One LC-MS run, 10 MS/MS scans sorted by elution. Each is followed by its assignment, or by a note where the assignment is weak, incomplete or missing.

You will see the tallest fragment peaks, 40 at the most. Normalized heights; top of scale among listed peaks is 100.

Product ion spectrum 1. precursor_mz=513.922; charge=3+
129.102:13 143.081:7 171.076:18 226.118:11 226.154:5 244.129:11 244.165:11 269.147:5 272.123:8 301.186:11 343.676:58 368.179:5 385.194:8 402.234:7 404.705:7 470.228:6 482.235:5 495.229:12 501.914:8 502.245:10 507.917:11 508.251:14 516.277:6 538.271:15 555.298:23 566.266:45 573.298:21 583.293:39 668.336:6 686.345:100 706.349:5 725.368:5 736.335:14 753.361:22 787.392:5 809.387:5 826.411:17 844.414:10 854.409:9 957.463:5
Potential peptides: no reliable match

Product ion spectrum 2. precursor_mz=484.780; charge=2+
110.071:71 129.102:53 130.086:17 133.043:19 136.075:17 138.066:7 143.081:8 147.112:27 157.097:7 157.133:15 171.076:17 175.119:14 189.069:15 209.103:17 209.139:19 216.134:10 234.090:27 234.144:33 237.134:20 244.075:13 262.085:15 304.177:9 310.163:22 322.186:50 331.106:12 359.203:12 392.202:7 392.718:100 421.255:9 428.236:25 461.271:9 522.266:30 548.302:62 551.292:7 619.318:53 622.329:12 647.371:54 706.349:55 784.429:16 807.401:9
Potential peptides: {"LAHVSGGLSK": 0.99}
Backbone bonds with an ion: 8 of 9
Ions assigned: 110.07: imm(H), 129.10: y1-H2O, 130.09: y1-NH3, 147.11: y1, 157.13: a2, 209.10: internal-AH, 209.14: internal-HV-CO, 216.13: y2-H2O, 234.14: y2, 237.13: internal-HV, 304.18: b3-H2O, 322.19: b3, 359.20: b8-H2O^2+, 392.72: y8^2+, 421.26: b4, 428.24: y9^2+, 461.27: y5, 548.30: y6, 622.33: b7, 647.37: y7, 784.43: y8

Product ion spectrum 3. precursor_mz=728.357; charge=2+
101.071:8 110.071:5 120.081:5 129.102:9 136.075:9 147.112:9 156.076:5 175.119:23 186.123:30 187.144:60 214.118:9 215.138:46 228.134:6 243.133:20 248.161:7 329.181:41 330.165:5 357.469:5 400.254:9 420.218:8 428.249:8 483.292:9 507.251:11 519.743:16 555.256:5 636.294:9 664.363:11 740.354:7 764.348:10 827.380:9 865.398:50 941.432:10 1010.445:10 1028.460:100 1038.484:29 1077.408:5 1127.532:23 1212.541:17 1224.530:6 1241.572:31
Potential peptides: {"TLNVYTQESSGSR(me)": 0.20, "TLNVYTQE(me)SSGSR": 0.20}
The fragments leave the site open.
Ions assigned for the leading candidate: 101.07: imm(Q), 136.08: imm(Y), 186.12: internal-NV-CO, 187.14: a2, 214.12: internal-NV, 215.14: b2, 228.13: internal-LN, 329.18: b3, 400.25: a4, 420.22: y4, 428.25: b4, 507.25: y5, 636.29: y6, 764.35: y7, 865.40: y8, 1010.45: y9-H2O, 1028.46: y9, 1127.53: y10, 1241.57: y11

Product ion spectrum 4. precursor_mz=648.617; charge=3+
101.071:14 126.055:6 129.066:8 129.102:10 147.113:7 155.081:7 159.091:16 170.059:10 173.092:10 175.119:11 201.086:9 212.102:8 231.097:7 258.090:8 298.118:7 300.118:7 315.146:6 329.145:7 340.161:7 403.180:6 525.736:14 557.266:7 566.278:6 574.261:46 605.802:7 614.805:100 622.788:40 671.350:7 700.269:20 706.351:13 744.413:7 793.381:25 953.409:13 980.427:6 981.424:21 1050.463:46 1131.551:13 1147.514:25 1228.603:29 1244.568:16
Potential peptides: {"AEQGGPC(cam)PPPC(cam)SGPFTER": 0.75}
Ions assigned: 101.07: imm(Q), 155.08: internal-GP, 173.09: a2, 175.12: y1, 201.09: b2, 212.10: internal-GGP, 231.10: internal-TE, 258.09: internal-PC(cam), 329.15: b3, 340.16: internal-QGGP, 525.74: y9^2+, 574.26: y10^2+, 622.79: y11^2+, 700.27: b7, 706.35: y6, 793.38: y7, 953.41: y8, 1050.46: y9, 1147.51: y10, 1244.57: y11

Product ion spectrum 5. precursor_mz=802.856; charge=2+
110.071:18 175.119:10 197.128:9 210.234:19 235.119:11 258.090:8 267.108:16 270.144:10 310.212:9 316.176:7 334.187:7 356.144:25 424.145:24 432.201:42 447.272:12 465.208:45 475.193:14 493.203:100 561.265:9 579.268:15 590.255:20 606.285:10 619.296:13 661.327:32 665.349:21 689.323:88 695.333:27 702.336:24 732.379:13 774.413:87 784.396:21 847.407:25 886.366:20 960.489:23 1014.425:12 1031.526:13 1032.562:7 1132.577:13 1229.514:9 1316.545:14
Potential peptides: {"SSLSNTQC(cam)FFPC(cam)R with an M+1 precursor": 0.90}
Backbone bonds with an ion: 7 of 12
Ions assigned: 175.12: y1, 270.14: b3-H2O, 432.20: y3, 579.27: y4, 886.37: y6, 1014.43: y7, 1229.51: y9, 1316.55: y10

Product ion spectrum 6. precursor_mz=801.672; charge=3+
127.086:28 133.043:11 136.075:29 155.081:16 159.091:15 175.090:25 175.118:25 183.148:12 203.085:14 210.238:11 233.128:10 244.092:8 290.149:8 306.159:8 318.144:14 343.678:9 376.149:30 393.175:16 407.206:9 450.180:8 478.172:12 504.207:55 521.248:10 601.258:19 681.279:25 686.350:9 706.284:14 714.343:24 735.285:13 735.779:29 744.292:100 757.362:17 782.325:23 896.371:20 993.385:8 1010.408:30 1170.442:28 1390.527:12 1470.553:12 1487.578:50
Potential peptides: {"AMPYDQPIPGYC(cam)NNTC(cam)NTMR": 0.99}
Backbone bonds with an ion: 13 of 19
Ions assigned: 127.09: internal-PG-CO, 133.04: imm(C(cam)), 136.08: imm(Y), 155.08: internal-PG, 175.09: a2, 175.12: y1, 203.09: b2, 244.09: internal-DQ, 306.16: y2, 318.14: internal-PGY, 376.15: internal-PYD, 407.21: y3, 478.17: internal-PGYC(cam), 504.21: internal-PYDQ, 521.25: y4, 601.26: internal-PYDQP, 681.28: y5, 706.28: b6, 714.34: internal-PYDQPI, 735.29: y12-H2O^2+, 735.78: y12-NH3^2+, 744.29: y12^2+, 782.33: y6, 896.37: y7, 993.39: y8-NH3, 1010.41: y8, 1170.44: y9, 1390.53: y11, 1470.55: y12-NH3, 1487.58: y12

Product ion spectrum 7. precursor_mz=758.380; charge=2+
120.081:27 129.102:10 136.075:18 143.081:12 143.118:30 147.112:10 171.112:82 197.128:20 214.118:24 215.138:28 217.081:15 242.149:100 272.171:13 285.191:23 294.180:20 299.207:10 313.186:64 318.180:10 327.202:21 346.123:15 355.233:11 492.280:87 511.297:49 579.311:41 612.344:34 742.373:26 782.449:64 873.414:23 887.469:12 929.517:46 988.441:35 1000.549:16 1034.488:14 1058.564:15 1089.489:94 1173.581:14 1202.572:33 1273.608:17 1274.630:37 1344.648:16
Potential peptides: {"VAAAITDMYSPTFK with an M+1 precursor": 0.99}
Backbone bonds with an ion: 11 of 13
Ions assigned: 120.08: imm(F), 129.10: y1-H2O, 136.08: imm(Y), 143.08: internal-AA, 143.12: a2, 147.11: y1, 171.11: b2, 197.13: internal-IT-H2O, 214.12: internal-AAA, 215.14: internal-IT, 217.08: internal-TD, 242.15: b3, 285.19: a4, 294.18: y2, 313.19: b4, 327.20: internal-AAAI, 492.28: y4, 579.31: y5, 742.37: y6, 873.41: y7, 988.44: y8, 1089.49: y9, 1202.57: y10, 1273.61: y11, 1344.65: y12

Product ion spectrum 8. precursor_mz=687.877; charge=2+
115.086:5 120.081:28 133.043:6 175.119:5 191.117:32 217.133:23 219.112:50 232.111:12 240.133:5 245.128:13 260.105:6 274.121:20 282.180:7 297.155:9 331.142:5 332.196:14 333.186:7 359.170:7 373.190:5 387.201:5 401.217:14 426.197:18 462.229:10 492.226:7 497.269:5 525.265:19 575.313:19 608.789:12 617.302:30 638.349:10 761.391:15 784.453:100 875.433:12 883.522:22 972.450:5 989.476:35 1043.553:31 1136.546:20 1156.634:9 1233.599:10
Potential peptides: not identified

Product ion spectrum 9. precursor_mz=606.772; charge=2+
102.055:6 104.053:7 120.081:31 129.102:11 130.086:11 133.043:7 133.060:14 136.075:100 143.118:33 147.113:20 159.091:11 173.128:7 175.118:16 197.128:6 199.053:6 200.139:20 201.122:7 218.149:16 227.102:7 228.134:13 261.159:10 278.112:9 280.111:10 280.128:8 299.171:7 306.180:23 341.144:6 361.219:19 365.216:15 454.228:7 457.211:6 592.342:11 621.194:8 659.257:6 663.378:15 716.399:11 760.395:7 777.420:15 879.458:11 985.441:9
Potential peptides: {"C(pyrocam)EYNANLFAK": 0.70}
Ions assigned: 102.06: imm(E), 120.08: imm(F), 129.10: y1-H2O, 130.09: y1-NH3, 136.08: imm(Y), 147.11: y1, 200.14: y2-H2O, 201.12: y2-NH3, 218.15: y2, 228.13: internal-NL, 261.16: internal-LF, 278.11: internal-YN, 299.17: internal-ANL, 365.22: y3, 592.34: y5, 621.19: b5, 663.38: y6, 760.40: y7-NH3, 777.42: y7

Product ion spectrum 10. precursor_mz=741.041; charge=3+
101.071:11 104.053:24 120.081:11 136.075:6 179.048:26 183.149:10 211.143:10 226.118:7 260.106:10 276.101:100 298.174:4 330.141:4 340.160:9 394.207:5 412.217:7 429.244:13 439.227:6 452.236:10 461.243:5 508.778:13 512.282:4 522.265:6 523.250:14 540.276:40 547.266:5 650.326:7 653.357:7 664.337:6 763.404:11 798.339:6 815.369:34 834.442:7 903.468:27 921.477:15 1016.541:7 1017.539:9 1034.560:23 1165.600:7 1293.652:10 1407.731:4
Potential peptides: {"VPQNPNLASLMQIPLSNQPC(cam)": 0.99}
Backbone bonds with an ion: 11 of 19
Ions assigned: 101.07: imm(Q), 104.05: imm(M), 179.05: y1, 183.15: internal-IP-CO, 211.14: internal-IP, 226.12: internal-PQ, 260.11: internal-MQ, 276.10: y2, 298.17: internal-PLS, 330.14: internal-SNQ, 340.16: internal-PQN, 412.22: internal-PLSN, 439.23: b4, 540.28: internal-PLSNQ, 650.33: b6, 664.34: internal-PQNPNL, 763.40: b7, 798.34: y7-NH3, 815.37: y7, 834.44: b8, 903.47: b9-H2O, 921.48: b9, 1016.54: b10-H2O, 1017.54: b10-NH3, 1034.56: b10, 1165.60: b11, 1293.65: b12

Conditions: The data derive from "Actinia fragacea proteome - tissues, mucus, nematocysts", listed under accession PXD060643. The sample under study is from Actinia fragacea. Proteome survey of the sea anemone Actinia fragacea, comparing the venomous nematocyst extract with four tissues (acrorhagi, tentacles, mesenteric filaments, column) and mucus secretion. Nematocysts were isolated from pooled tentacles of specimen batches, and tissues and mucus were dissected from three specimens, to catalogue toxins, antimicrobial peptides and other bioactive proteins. Conditions of this sample: material: nematocysts; extract: SDT buffer protein extract, trypsin digest. Digestion enzyme: trypsin. What were the spectra measured on? Q Exactive HF.